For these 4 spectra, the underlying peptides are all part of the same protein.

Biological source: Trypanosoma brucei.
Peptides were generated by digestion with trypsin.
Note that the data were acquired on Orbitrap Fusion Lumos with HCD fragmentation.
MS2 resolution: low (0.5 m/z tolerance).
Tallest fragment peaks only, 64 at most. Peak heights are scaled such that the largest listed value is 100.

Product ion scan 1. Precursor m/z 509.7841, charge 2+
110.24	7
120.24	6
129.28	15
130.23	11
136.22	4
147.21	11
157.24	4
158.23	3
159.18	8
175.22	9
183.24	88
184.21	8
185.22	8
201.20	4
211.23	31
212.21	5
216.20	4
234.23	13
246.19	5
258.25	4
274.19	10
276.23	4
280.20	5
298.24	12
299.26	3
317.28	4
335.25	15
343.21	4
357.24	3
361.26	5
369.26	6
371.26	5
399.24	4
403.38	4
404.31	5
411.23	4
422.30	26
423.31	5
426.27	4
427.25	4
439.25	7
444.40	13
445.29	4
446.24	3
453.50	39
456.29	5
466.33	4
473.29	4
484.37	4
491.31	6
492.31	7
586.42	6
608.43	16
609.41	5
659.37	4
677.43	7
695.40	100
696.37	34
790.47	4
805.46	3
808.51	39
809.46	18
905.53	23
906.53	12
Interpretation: IPISWSTSK (secure, 99%)
Annotation:
| m/z | ion |
|---|---|
| 695.40 | y6 |
| 183.24 | a2 |
| 808.51 | y7 |
| 453.50 | y8^2 |
| 696.37 | y6 M+1 |
| 211.23 | b2 |
| 422.30 | y4 |
| 905.53 | y8 |
| 809.46 | y7 M+1 |
| 608.43 | y5 |
| 335.25 | y3 |
| 234.23 | y2 |
| 444.40 | y8-H2O^2 |
| 906.53 | y8 M+1 |
| 147.21 | y1 |
| 159.18 | Imm-W |
| 677.43 | y6-H2O |
| 404.31 | y4-H2O |
| 423.31 | y4 M+1 |
| 609.41 | y5 M+1 |
| 216.20 | y2-H2O |
| 790.47 | y7-H2O |
| 317.28 | y3-H2O |

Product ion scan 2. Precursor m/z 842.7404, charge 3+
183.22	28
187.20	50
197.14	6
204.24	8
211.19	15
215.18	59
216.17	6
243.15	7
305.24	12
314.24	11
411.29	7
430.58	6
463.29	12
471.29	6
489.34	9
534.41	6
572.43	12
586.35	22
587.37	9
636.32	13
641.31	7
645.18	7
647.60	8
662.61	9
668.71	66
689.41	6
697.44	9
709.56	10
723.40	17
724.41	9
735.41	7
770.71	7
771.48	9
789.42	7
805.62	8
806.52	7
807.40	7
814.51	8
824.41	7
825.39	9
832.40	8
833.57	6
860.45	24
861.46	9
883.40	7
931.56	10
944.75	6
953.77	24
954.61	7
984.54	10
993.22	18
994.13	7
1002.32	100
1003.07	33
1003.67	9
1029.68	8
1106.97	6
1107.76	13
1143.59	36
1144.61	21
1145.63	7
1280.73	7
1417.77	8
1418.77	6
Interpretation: DVVPLPPFEDHHPDFSYASATGK (secure, 99%)
Annotation:
| m/z | ion |
|---|---|
| 1002.32 | y18^2 |
| 668.71 | y18^3 |
| 215.18 | b2 |
| 187.20 | a2 |
| 1143.59 | y11 |
| 953.77 | y17^2 |
| 1144.61 | y11 M+1 |
| 993.22 | y18-H2O^2 |
| 636.32 | y17^3 |
| 463.29 | y5 |
| 572.43 | y11^2 |
| 305.24 | y3 |
| 314.24 | b3 |
| 931.56 | y9 |
| 709.56 | y13^2 |
| 771.48 | y21^3 |
| 697.44 | y7 |
| 204.24 | y2 |
| 1417.77 | y13 |
| 411.29 | b4 |
| 789.42 | b14-H2O^2 |
| 1280.73 | y12 |
| 1106.97 | y20^2 |
| 1418.77 | y13 M+1 |
| 534.41 | y6 |
| 197.14 | b2-H2O |

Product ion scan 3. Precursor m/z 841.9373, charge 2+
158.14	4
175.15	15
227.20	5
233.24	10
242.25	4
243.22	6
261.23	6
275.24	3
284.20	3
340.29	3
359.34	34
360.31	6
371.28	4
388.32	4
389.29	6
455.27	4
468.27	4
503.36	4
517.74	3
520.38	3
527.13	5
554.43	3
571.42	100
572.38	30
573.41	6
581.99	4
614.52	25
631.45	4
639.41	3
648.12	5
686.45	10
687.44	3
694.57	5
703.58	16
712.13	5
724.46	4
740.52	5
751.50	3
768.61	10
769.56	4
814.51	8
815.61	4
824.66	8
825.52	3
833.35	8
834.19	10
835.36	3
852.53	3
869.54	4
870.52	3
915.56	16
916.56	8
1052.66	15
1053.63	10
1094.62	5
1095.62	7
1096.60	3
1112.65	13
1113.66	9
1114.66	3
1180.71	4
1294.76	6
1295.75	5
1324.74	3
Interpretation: FLQNQHTKDPDAIR (secure, 99%)
Annotation:
| m/z | ion |
|---|---|
| 571.42 | y5 |
| 359.34 | y3 |
| 572.38 | y5 M+1 |
| 614.52 | b5-NH3 |
| 915.56 | y8 |
| 1052.66 | y9 |
| 175.15 | y1 |
| 1112.65 | b9 |
| 233.24 | a2 |
| 1053.63 | y9 M+1 |
| 768.61 | b6 or y13^2 |
| 686.45 | y6 |
| 1113.66 | b9 M+1 |
| 916.56 | y8 M+1 |
| 814.51 | y7 |
| 1095.62 | b9-NH3 |
| 360.31 | y3 M+1 |
| 1294.76 | y11 |
| 243.22 | b2-H2O |
| 389.29 | b3 |
| 261.23 | b2 |
| 712.13 | y12^2 |
| 1094.62 | b9-H2O |
| 1295.75 | y11 M+1 |
| 740.52 | a6 |
| 815.61 | y7 M+1 |
| 631.45 | b5 |
| 1180.71 | y10 |
| 869.54 | b7 |
| 158.14 | y1-NH3 |
| 503.36 | b4 |
| 371.28 | b3-H2O |
| 751.50 | b6-NH3 |
| 1096.60 | b9-NH3 M+1 |
| 554.43 | y5-NH3 |
| 687.44 | y6 M+1 |
| 1324.74 | b11 |
| 852.53 | b7-NH3 |

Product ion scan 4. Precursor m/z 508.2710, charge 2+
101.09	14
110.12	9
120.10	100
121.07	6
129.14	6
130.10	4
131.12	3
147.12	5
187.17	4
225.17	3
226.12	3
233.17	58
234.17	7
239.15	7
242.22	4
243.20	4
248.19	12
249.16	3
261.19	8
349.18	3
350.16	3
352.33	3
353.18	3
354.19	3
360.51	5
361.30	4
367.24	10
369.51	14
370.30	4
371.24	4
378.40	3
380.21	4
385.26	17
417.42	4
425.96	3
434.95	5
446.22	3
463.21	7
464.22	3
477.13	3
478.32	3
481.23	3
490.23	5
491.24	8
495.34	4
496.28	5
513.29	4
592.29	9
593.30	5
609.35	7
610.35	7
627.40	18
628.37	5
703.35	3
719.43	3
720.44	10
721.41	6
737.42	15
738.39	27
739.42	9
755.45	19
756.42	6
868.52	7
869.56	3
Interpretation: FLQNQHTK (secure, 99%)
Annotation:
| m/z | ion |
|---|---|
| 233.17 | a2 |
| 738.39 | y6-NH3 |
| 755.45 | y6 |
| 627.40 | y5 |
| 385.26 | y3 |
| 737.42 | y6-H2O |
| 248.19 | y2 |
| 367.24 | y3-H2O |
| 110.12 | Imm-H |
| 739.42 | y6-NH3 M+1 |
| 261.19 | b2 |
| 609.35 | y5-H2O |
| 868.52 | y7 |
| 756.42 | y6 M+1 |
| 129.14 | y1-H2O |
| 147.12 | y1 |
| 628.37 | y5 M+1 |
| 496.28 | y4-NH3 |
| 243.20 | b2-H2O |
| 495.34 | y4-H2O |
| 513.29 | y4 |
| 371.24 | b3-H2O |

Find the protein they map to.
Complex 1 LYR protein domain-containing protein (Tb10.61.1790, Q388C0).

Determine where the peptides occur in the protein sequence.
DVVPLPPFEDHHPDFSYASATGK (151-173), FLQNQHTK (229-236), FLQNQHTKDPDAIR (229-242), IPISWSTSK (328-336).

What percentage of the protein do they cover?
Residue count: 46 covered of 713 total (6%).